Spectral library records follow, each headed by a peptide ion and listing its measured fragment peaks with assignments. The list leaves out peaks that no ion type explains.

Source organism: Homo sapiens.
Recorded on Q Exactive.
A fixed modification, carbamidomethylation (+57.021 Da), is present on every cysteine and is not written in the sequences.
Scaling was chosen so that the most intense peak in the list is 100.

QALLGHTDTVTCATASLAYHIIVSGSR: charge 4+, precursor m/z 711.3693
200.1024 28 b2
313.1863 16 b3
406.2033 44 y4
409.7112 32 b8-H2O²⁺
434.7542 27 y8²⁺
460.2307 52 b9-H2O²⁺
505.2714 47 y5
516.2834 28 y9²⁺
551.7929 43 y10²⁺
552.3028 16 y10²⁺ iso1
608.3455 22 y11²⁺
618.3563 95 y6
651.8643 51 y12²⁺
687.3828 46 y13²⁺
731.4414 64 y7
737.9005 100 y14²⁺
764.4057 25 y15-H2O²⁺
773.4233 78 y15²⁺
853.4370 46 y16²⁺
868.4957 67 y8
903.9507 41 y17²⁺
909.4846 34 a9
920.4485 44 b9-NH3
937.4679 23 b9
944.4813 22 y18-H2O²⁺
1019.5306 36 b10-NH3
1031.5651 57 y9
1036.5432 22 b10
1102.5903 59 y10
1120.5769 16 b11-NH3
1215.6913 20 y11
1302.6959 27 y12
Conf.: 0.99

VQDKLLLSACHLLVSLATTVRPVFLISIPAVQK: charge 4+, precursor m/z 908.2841
258.1442 25 y2-NH3
268.1656 17 internal PAV
275.1712 21 y2
343.1610 19 b3
369.1393 26 internal ACH
374.2390 16 y3
396.2224 18 internal PAVQ
471.2559 15 b4
482.2197 26 internal ACHL
542.3275 100 y5
584.3415 18 b5
633.3372 70 b11²⁺
689.8764 66 b12²⁺
697.4233 16 b6
746.4199 43 b13²⁺
746.9208 59 b13²⁺ iso1
795.9525 31 b14²⁺
796.4559 39 b14²⁺ iso1
810.5101 18 b7
830.4681 13 b15-H2O²⁺
834.8426 14 y23³⁺
839.4666 19 b15²⁺
885.0383 14 y16²⁺
885.5330 23 y16²⁺ iso1
888.1804 19 b24³⁺
903.7806 13 parent-H2O⁴⁺
920.5539 34 y17²⁺
940.8799 24 y26³⁺
977.0967 18 y18²⁺
977.6093 28 y18²⁺ iso1
1016.2762 29 y28³⁺
1020.6147 62 y19²⁺
1053.9634 17 y29³⁺
1070.1467 67 y20²⁺
1126.6902 69 y21²⁺
1128.6166 18 b10
1134.9983 36 y31³⁺
1183.2338 21 y22²⁺
1251.7626 17 y23²⁺
1479.8341 13 b27-NH3²⁺
Conf.: 0.99

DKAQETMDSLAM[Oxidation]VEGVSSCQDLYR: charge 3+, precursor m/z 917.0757
200.1388 4 internal KA
201.1233 6 internal SL
219.0794 9 internal AM[Oxidation]
226.1180 4 b2-H2O
229.1178 5 internal VE
244.1296 9 b2
286.1402 15 internal VEG
315.1666 4 b3
318.1481 4 internal AM[Oxidation]V
338.1819 14 y2
433.1759 4 internal M[Oxidation]VEG
443.2244 7 b4
451.2663 10 y3
560.2490 5 b10²⁺
566.2943 9 y4
572.2706 8 b5
587.2632 5 b11-NH3²⁺
595.7719 18 b11²⁺
660.2866 7 b12-H2O²⁺
669.2908 13 b12²⁺
673.3190 5 b6
694.3524 12 y5
718.8251 6 b13²⁺
804.3523 7 b7
854.3773 19 y6
919.3907 11 b8
941.4110 36 y7
988.4198 7 b9-H2O
1006.4178 12 b9
1007.4090 6 b9 iso1
1028.4445 100 y8
1119.4916 8 b10
1120.5127 6 b10 iso1
1127.5088 13 y9
1128.5311 7 y9 iso1
1167.4973 5 y10-NH3
1172.5294 7 b11-H2O
1184.5327 68 y10
1190.5264 21 b11
1295.5675 8 y11-H2O
1313.5768 39 y11
1337.5699 11 b12
1412.6492 20 y12
Conf.: 0.99

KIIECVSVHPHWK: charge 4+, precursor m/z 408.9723
129.1022 70 y1-H2O
130.0857 15 y1-NH3
133.0430 66 immonium C(cam)
147.1125 25 y1
159.0921 19 immonium W
224.1754 11 b2-H2O
225.1597 8 b2-NH3
242.1856 12 b2
284.1555 12 y4²⁺
306.1565 24 internal SVH-H2O
315.1818 7 y2-H2O
316.1666 7 y2-NH3
324.1699 34 internal SVH
327.2749 8 a3
333.1913 50 y2
337.2595 12 b3-H2O
352.6845 69 y5²⁺
355.2701 35 b3
372.1741 6 internal HPH
402.2212 14 y6²⁺
403.1636 9 internal IEC
421.1988 12 internal PHW
423.2365 8 internal VSVH
445.7347 86 y7²⁺
456.3175 9 a4
466.3065 11 b4-H2O
470.2516 35 y3
484.3130 37 b4
495.2682 39 y8²⁺
549.2938 10 y4-H2O
567.3036 100 y4
575.2836 8 y9²⁺
626.3362 9 b5-H2O
644.3419 33 b5
704.3566 18 y5
890.4631 13 y7
Conf.: 0.99